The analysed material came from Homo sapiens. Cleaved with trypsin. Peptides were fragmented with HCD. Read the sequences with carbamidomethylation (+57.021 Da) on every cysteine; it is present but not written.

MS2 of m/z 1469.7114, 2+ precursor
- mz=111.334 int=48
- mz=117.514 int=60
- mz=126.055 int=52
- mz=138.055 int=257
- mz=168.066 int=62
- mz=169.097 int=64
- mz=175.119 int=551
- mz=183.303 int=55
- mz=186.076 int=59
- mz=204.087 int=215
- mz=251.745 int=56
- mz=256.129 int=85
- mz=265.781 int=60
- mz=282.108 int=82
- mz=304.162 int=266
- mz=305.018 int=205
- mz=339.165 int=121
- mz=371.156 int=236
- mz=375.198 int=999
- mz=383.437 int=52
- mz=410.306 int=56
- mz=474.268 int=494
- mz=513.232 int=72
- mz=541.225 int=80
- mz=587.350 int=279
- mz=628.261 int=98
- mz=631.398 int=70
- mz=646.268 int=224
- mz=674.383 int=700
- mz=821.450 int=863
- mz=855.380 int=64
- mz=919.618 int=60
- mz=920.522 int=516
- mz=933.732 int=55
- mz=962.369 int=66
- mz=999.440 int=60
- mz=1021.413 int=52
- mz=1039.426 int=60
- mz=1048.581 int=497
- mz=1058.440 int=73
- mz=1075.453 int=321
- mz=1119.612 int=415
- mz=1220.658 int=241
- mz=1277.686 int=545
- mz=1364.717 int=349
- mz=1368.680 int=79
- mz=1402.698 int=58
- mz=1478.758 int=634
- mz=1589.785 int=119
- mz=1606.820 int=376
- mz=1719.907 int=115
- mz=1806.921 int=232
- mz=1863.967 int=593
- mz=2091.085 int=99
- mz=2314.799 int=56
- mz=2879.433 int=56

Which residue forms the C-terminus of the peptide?
Arginine, symbol R.

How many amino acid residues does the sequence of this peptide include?
Its length is 29 residues.

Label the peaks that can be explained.
175.119 is y1, 304.162 is y2, 375.198 is y3, 474.268 is y4, 587.350 is y5, 674.383 is y6, 821.450 is y7, 920.522 is y8, 1048.581 is y9, 1119.612 is y10, 1220.658 is y11, 1277.686 is y12, 1364.717 is y13, 1478.758 is y14, 1606.820 is y15, 1719.907 is y16, 1806.921 is y17, 1863.967 is y18, 2091.085 is y20, 1368.680 is y27^2+, 371.156 is b4, 646.268 is b7, 962.369 is b10, 1075.453 is b11, 1589.785 is y15-NH3, 282.108 is b3-H2O, 541.225 is b6-H2O, 628.261 is b7-H2O, 169.097 is internal PA, 256.129 is internal SPA

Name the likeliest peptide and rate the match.
DSPASTSSDNLGSLQNSGTAQVFSLVAER (99%)

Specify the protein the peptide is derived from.
E3 ubiquitin-protein ligase UBR3 (UBR3, Q6ZT12), residues 1014 to 1042.

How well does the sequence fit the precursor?
m/z calculated: 1469.7049. Resulting error: +4.4 ppm.

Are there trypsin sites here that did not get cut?
It has none.